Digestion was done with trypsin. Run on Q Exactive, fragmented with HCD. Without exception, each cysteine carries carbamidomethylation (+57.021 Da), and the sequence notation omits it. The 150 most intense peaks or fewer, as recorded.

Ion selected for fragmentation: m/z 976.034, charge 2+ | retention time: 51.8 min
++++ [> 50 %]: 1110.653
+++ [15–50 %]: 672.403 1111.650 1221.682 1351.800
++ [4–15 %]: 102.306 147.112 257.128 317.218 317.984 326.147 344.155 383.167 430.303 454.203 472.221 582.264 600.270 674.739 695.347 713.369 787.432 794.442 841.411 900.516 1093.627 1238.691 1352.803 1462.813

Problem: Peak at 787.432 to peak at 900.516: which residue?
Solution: Between the peaks lies a gap of 113.084, matching leucine or isoleucine (L/I), for which the residue mass is 113.084.

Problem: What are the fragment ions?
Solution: y1 at 147.11, y3 at 317.22, b5-H2O at 326.15, b5 at 344.16, b6-H2O at 383.17, y4 at 430.30, b7-H2O at 454.20, b7 at 472.22, b8-H2O at 582.26, b8 at 600.27, y6 at 672.40, b9-H2O at 695.35, b9 at 713.37, y7 at 787.43, b10 at 841.41, y8 at 900.52, y10-NH3 at 1093.63, y10 at 1110.65, y10 M+1 at 1111.65, y11-NH3 at 1221.68, y11 at 1238.69, y12 at 1351.80, y12 M+1 at 1352.80, y13-NH3 at 1462.81

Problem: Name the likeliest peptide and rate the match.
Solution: AGGSAGAQLQPLLDNQIGLK
Est. probability: 0.99

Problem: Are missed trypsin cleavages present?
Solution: None were missed.

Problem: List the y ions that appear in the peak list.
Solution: y1, y3, y4, y6, y7, y8, y10, y11 and y12.

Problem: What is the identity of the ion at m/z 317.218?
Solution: m/z 317.218 represents y3, namely the last 3 residues (GLK), charge 1+.

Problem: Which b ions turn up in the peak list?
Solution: b5, b7, b8, b9 and b10.